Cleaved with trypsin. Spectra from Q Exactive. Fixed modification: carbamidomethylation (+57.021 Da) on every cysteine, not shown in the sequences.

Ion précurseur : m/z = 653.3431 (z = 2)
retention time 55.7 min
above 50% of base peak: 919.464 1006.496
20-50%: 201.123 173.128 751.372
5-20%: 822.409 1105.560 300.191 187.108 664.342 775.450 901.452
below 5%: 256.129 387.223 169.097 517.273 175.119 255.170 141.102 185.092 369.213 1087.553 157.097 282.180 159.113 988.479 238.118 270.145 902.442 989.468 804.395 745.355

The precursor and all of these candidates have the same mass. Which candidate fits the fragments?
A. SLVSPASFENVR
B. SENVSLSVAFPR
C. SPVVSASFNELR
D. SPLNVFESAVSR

Best fit: A

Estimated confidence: very high
Annotation:
919.464	y(8)
1006.496	y(9)
201.123	b(2)
173.128	a(2)
751.372	y(6)
822.409	y(7)
1105.560	y(10)
300.191	b(3)
187.108	internal-VS
664.342	y(5)
901.452	y(8)-H2O
256.129	internal-SPA
387.223	b(4)
169.097	internal-PA
517.273	y(4)
175.119	y(1)
141.102	internal-PA-CO
185.092	internal-SP
369.213	b(4)-H2O
1087.553	y(10)-H2O
157.097	internal-SP-CO
282.180	b(3)-H2O
159.113	internal-VS-CO
988.479	y(9)-H2O
238.118	internal-SPA-H2O
902.442	y(8)-NH3
989.468	y(9)-NH3
804.395	y(7)-H2O